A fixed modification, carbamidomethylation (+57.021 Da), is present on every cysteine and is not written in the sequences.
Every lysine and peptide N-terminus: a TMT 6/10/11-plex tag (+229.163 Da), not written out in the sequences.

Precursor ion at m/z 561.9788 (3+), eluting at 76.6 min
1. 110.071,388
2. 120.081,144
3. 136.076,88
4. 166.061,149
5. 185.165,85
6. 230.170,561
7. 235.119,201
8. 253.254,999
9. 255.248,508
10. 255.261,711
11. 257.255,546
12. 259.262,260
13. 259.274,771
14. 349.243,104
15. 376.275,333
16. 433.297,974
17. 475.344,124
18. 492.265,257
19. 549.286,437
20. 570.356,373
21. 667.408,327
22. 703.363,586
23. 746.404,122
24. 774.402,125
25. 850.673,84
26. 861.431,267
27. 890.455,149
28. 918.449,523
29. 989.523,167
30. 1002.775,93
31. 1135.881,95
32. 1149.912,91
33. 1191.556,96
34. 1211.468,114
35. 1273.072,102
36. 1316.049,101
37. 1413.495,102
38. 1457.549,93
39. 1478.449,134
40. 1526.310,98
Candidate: FDGPGASGVPHGK (near certain)
Mass error: -0.0 ppm
Cleavages seen: 10 of 12
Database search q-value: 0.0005
Annotation: 110.071 immonium H, 120.081 immonium F, 230.170 intact tag, 235.119 internal-PH, 349.243 a1, 376.275 y1, 433.297 y2, 492.265 b2, 549.286 b3, 570.356 y3, 667.408 y4, 703.363 b5, 746.404 a6, 774.402 b6, 861.431 b7, 890.455 a8, 918.449 b8

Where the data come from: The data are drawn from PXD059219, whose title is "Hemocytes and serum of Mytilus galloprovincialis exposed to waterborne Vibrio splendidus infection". The sample is from Mytilus galloprovincialis. Mediterranean mussels were challenged with waterborne Vibrio splendidus for 24 hours and hemolymph proteomes were compared with unchallenged controls. Hemocytes and serum were analysed separately, each as a TMT 10-plex of 5 control and 5 infected pools, fractionated into 8 high-pH fractions. Peptides were produced with trypsin as the protease. Measurements were performed with LTQ Orbitrap Elite as the instrument.